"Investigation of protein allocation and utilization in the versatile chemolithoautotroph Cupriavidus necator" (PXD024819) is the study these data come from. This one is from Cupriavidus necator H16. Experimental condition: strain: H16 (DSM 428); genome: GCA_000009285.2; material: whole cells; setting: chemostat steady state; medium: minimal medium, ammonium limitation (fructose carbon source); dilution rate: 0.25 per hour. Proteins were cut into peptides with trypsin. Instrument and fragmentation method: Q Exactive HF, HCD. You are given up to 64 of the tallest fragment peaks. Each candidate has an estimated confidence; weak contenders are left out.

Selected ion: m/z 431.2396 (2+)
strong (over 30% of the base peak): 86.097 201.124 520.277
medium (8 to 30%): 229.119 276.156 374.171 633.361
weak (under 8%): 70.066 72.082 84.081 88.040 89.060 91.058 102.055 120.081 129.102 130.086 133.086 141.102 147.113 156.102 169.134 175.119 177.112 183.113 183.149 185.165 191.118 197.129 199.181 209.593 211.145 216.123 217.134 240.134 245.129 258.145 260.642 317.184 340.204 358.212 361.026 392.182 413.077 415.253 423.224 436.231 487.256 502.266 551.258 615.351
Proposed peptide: DILPFEK
Confidence: secure
Modifications: none
Elemental formula: C41H64N8O12
Theoretical neutral mass: 860.4644 Da
Error: +0.3 ppm
Intensity explained: 84%
Bonds covered: 5 of 6
Protein: ATP synthase subunit alpha (atpA, Q0K5M5)
Species: Cupriavidus necator
Measured neutral mass: 860.465 Da
Interpreted peaks:
- y1, 147.113
- y2, 276.156
- y3, 423.224
- y4, 520.277
- y4++, 260.642
- y5, 633.361
- y5++, 317.184
- b2, 229.119
- y1-H2O, 129.102
- y1-NH3, 130.086
- y2-H2O, 258.145
- y4-H2O, 502.266
- y5-H2O, 615.351
- a1, 88.040
- a2, 201.124
- int LP-CO, 183.149
- int LP, 211.145
- int PF-CO, 217.134
- int PF, 245.129
- int LPF, 358.212
- int PFE, 374.171
- int LPFE, 487.256
- P immonium, 70.066
- K-NH3 immonium, 84.081
- L/I immonium, 86.097
- E immonium, 102.055
- F immonium, 120.081